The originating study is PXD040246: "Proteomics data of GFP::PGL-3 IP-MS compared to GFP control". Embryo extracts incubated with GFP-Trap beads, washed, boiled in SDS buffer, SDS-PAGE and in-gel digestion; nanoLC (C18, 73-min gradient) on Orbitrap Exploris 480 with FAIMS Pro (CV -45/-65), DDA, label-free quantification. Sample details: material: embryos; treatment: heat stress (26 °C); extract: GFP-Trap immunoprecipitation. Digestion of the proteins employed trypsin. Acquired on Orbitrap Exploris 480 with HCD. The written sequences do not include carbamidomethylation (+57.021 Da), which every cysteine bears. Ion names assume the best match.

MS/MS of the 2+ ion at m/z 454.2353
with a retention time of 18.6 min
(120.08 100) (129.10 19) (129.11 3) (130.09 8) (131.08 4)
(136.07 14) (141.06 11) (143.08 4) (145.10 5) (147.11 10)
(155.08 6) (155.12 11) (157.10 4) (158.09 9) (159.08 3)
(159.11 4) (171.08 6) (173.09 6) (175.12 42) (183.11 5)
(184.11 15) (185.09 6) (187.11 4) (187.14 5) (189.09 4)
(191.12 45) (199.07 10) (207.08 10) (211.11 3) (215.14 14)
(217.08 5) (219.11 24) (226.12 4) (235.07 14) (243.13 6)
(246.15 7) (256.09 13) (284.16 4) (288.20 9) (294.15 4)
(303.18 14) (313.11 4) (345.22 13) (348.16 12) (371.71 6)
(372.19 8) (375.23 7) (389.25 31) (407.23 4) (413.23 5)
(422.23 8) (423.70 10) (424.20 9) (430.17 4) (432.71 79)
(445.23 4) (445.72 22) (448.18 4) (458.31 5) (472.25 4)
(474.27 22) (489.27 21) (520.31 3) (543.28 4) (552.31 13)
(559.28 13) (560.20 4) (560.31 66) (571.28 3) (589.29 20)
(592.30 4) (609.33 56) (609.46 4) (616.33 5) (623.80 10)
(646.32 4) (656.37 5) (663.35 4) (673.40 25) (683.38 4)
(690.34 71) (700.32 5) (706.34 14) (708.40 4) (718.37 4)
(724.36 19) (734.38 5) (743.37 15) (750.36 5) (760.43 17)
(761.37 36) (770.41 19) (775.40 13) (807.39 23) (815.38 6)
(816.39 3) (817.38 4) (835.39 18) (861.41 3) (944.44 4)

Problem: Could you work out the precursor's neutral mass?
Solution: M = (m/z − 1.00728) × 2 = 906.456 Da.

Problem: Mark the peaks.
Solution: [(129.11, "Imm-R"), (158.09, "y(1)-NH3"), (171.08, "b(2)-CH4SO"), (175.12, "y(1)"), (207.08, "a(2)"), (235.07, "b(2)"), (284.16, "b(3)-CH4SO"), (288.20, "y(2)"), (348.16, "b(3)"), (371.71, "y(7)-H2O(2+)"), (375.23, "y(3)"), (422.23, "parent-CH4SO(2+)"), (445.23, "parent-H2O(2+)"), (445.72, "parent-NH3(2+)"), (472.25, "y(4)-NH3"), (489.27, "y(4)"), (543.28, "y(5)-NH3"), (560.31, "y(5)"), (656.37, "y(6)-NH3"), (673.40, "y(6)"), (760.43, "y(7)")]

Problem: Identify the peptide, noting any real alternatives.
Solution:
1) M(ox)SIANSIR: confident

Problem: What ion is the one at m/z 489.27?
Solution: The ion y(4) accounts for m/z 489.27: the last 4 residues (NSIR), charge 1+.

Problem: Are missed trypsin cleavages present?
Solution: None present.

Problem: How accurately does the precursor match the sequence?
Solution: Against the calculated m/z of 454.2369, the error is -3.6 ppm.

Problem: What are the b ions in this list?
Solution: b2 and b3.